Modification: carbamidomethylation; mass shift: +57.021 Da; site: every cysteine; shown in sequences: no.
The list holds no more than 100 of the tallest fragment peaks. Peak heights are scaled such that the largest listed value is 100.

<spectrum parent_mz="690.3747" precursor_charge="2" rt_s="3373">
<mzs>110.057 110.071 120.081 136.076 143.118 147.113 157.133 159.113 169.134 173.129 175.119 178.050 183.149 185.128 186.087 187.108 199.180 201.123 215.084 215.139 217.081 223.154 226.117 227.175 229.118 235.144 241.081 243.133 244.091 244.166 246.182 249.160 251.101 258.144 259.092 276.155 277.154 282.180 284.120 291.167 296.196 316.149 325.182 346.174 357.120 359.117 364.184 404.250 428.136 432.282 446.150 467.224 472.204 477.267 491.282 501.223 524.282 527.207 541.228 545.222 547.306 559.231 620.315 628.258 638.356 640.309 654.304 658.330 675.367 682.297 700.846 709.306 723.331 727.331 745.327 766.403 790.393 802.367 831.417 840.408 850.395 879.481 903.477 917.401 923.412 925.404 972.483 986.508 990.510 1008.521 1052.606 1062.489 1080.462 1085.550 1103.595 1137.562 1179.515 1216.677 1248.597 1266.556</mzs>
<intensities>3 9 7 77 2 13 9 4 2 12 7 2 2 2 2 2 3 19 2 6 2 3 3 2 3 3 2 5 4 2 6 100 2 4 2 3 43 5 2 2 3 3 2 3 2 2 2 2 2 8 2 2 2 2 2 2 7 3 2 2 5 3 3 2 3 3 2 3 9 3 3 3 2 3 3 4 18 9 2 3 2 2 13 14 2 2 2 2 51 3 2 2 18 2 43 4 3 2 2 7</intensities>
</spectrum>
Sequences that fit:
* YIISLDQDSVVK, very high
Chemical formula: C62H102N14O21 | Monoisotopic mass: 1378.7344 Da | Error: +0.3 ppm | Cleavages seen: 10 of 11 | From protein: Prostaglandin F2 receptor negative regulator (PTGFRN, Q9P2B2) | Residues: 604-615 | Taxon: Homo sapiens | Stretches of unproven order: S9-V10
Fragment matches: 136.08 immonium Y; 147.11 y1; 159.11 SV-CO internal; 173.13 IS-CO internal; 187.11 SV internal; 199.18 II-CO internal; 201.12 IS internal; 227.18 II internal; 229.12 LD internal; 244.09 DQ internal; 246.18 y2; 249.16 a2; 277.15 b2; 316.15 SLD internal; 359.12 DQD internal; 432.28 y4; 446.15 DQDS internal; 472.20 LDQD internal; 477.27 b4; 547.31 y5; 675.37 y6; 790.39 y7; 903.48 y8; 990.51 y9; 1103.60 y10; 1216.68 y11

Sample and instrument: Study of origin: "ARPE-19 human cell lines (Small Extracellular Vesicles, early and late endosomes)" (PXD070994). Organism: Homo sapiens. Sample details: strain: ARPE-19; material: small extracellular vesicles. The protease here was trypsin. The instrument in this experiment was Q Exactive HF.